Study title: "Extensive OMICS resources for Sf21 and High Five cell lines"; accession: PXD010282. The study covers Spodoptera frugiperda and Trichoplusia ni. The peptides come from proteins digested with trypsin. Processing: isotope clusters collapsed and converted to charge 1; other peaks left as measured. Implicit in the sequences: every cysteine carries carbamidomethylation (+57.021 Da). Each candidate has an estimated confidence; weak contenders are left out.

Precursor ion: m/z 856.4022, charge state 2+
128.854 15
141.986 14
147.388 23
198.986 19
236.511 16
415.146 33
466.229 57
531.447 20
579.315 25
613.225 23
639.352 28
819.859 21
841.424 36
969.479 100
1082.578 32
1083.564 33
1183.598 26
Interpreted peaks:
639.352: y5
841.424: y7
969.479: y8
1082.578: y9
1183.598: y10
415.146: b4
Call: PSDDNTLQAMTISYR
Confidence: probable, 90%
Mods: none; Calculated monoisotopic mass: 1710.7883 Da; Precursor mass error: +0.9 ppm; Explained intensity: 49%; Cleavages seen: 6 of 14; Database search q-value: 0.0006; Protein match: N-terminal acetyltransferase B complex subunit MDM20 homolog (LOC113502879, A0A7E5WIA1); Residues: 79-93; Species: Trichoplusia ni; Measured neutral mass: 1710.790 Da; Residues the ladder does not order: P1-D4, A9-M10, T11-R15